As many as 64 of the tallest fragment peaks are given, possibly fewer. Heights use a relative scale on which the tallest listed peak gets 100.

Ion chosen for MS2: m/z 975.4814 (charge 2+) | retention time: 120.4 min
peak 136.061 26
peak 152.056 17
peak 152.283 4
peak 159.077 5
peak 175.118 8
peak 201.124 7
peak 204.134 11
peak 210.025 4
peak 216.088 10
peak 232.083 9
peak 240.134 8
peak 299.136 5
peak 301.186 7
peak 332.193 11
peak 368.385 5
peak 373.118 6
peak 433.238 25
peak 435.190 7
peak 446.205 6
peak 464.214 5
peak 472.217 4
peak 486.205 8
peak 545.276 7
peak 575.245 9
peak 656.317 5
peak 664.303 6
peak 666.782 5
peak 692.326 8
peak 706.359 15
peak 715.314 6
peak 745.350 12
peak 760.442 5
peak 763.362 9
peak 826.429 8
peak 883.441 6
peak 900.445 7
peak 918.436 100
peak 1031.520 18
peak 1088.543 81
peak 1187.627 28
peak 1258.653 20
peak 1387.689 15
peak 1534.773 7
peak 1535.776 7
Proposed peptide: VTGASFEAVGLPDC[+57.0215]ITQGK
Posterior probability: 99%
Monoisotopic mass: 1948.9564 Da
Precursor mass error: -4.2 ppm
Cleavages seen: 12 of 18
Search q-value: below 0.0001
Order taken from the database: V1-T2, G3-S5, P12-D13, C14-I15, G18-K19
Peak assignments:
- 159.08: TG internal
- 201.12: b2
- 204.13: y2
- 240.13: b3-H2O
- 332.19: y3
- 373.12: PDC[+57.0215] internal
- 433.24: y4
- 435.19: ASFE internal
- 486.21: LPDC[+57.0215] internal
- 545.28: b6-H2O
- 692.33: b7
- 706.36: y6
- 715.31: PDC[+57.0215]ITQ internal
- 745.35: b8-H2O
- 763.36: b8
- 918.44: y8
- 1031.52: y9
- 1088.54: y10
- 1258.65: y12
- 1387.69: y13
- 1534.77: y14
- 1535.78: y14 13C

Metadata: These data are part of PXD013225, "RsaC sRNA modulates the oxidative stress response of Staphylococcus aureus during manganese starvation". Sample origin: Staphylococcus aureus. Cytoplasmic protein extracts from cells grown 6 h, trypsin digestion, label-free spectral count nanoLC-MS/MS (TripleTOF 5600 or Q Exactive), in triplicate. Conditions of this sample: material: cytoplasmic proteins; method: label-free nanoLC-MS/MS. Enzymatic digestion was performed using trypsin.